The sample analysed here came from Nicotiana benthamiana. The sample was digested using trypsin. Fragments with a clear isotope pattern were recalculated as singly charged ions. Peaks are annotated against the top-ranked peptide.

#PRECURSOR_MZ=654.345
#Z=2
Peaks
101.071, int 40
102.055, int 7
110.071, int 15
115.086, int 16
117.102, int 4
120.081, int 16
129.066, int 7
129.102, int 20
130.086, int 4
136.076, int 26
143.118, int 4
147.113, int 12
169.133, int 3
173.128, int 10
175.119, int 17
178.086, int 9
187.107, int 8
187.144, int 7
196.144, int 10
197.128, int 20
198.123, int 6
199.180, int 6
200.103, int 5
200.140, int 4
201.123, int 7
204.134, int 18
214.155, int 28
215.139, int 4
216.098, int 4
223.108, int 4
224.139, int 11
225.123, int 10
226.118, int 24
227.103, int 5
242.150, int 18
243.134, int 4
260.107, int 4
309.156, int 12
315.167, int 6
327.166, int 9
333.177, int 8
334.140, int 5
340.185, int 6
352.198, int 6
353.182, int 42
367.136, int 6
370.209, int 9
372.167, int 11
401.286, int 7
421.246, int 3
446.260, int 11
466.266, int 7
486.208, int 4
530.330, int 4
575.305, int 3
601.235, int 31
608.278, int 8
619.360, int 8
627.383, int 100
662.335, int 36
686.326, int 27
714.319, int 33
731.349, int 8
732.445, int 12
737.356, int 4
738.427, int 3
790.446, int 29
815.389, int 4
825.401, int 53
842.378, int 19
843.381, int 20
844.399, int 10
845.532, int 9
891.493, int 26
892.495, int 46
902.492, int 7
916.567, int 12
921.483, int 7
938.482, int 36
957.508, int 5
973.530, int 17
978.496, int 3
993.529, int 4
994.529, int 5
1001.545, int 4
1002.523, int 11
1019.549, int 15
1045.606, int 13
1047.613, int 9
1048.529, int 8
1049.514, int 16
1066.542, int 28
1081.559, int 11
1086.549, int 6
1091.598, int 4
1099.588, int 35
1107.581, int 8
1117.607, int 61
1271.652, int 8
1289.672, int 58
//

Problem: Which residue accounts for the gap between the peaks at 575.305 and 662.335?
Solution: Here the gap is 87.030, a match for serine (S) with its residue mass of 87.032.

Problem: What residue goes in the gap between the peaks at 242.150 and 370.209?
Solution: The gap is 128.059, which matches glutamine (Q), residue mass 128.059.

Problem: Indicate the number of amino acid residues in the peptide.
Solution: The peptide is 11 residues long.

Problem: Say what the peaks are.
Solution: 147.11 y1 +K, 204.13 y2 +G, 333.18 y3 +E, 446.26 y4 +L, 575.31 y5 +E, 662.34 y6 +S, 825.40 y7 +Y, 938.48 y8 +L, 1066.54 y9 +Q, 242.15 b2 +QL, 370.21 b3 +Q, 129.10 y1-H2O, 130.09 y1-NH3, 187.11 y2-NH3, 315.17 y3-H2O, 1048.53 y9-H2O, 1049.51 y9-NH3, 224.14 b2-H2O, 225.12 b2-NH3, 352.20 b3-H2O, 353.18 b3-NH3, 466.27 b4-NH3, 957.51 b8-H2O, 1086.55 b9-H2O, 101.07 a1, 214.16 a2, 102.06 E immonium, 136.08 Y immonium

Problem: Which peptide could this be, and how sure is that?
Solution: QLQLYSELEGK, very strong

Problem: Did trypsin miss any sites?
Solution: None present.

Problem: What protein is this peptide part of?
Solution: Spindle assembly checkpoint component mad1 isoform X1 (LOC104238547, A0A1U7XK23, Nicotiana sylvestris), residues 139 to 149 (other genes whose proteins hold it: 1).